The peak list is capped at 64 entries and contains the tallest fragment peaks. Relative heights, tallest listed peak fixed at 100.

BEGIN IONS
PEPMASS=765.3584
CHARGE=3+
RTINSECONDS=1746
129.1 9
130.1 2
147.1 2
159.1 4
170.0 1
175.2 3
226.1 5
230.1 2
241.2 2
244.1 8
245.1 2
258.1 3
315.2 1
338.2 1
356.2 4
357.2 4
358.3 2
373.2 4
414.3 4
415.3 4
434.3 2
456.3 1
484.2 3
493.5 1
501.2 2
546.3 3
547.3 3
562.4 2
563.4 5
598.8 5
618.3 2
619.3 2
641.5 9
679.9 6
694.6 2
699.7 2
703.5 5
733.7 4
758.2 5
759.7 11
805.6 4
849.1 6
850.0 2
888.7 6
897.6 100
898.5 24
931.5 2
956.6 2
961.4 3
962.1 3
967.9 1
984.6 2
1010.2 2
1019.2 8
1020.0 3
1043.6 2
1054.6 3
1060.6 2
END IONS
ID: WADKPSGSPSFWNRDEASTR [firm, 99%]
Mods: none
Chemical formula: C100H144N30O33
Precursor error: +0.9 ppm
Species: Mus musculus
Observed mass: 2293.053 Da
Order not shown by the fragments: G7-D15, E16-T19
Assigned peaks:
175.2: y1
230.1: a2
373.2: b3
484.2: b4-NH3
501.2: b4
546.3: y5-NH3
563.4: y5
641.5: y10++ or y17+++
759.7: parent-H2O+++
805.6: y14++
849.1: y15++
897.6: y16++
1019.2: y18++
1054.6: y19++

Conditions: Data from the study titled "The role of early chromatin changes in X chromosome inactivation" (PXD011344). Sample species: Mus musculus. Digestion protease: trypsin. MS/MS on Orbitrap Fusion, fragmentation by HCD. MS2 resolution: low (0.5 m/z tolerance).